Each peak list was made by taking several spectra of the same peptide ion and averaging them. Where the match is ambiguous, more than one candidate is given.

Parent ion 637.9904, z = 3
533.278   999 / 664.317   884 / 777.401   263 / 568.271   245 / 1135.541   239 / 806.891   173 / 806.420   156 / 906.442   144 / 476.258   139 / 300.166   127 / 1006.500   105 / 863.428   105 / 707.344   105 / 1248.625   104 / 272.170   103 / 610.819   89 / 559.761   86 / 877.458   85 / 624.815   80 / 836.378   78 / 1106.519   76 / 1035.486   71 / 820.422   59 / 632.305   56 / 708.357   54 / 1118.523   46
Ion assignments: 476.26 y4, 533.28 y5, 664.32 y6, 777.40 y7, 906.44 y8, 1035.49 y9, 1106.52 y10, 806.89 y15++, 863.43 y16++, 300.17 b2, 707.34 b6, 806.42 b7, 877.46 b8, 1006.50 b9, 1135.54 b10, 568.27 b10++, 1248.63 b11, 624.82 b11++, 1118.52 b10-NH3, 559.76 b10-NH3++, 272.17 a2, 632.31 precursor-NH3+++, 708.36 b6 iso1
Proposed peptide: WLVNHGVAEELMGGMLR (confidence 99%)
Modifications: none
Molecular formula: C84H134N24O23S2
Calculated mass: 1910.9495 Da
Share of listed intensity explained: 95%
Bond coverage: 10 of 16
Source protein: DIBOA-glucoside dioxygenase BX6 (BX6, Q84TC2)
Residues: 100-116
Order not shown by the fragments: V3-G6, G14-R17

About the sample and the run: The specimen is from Zea mays. Fragmentation by CID.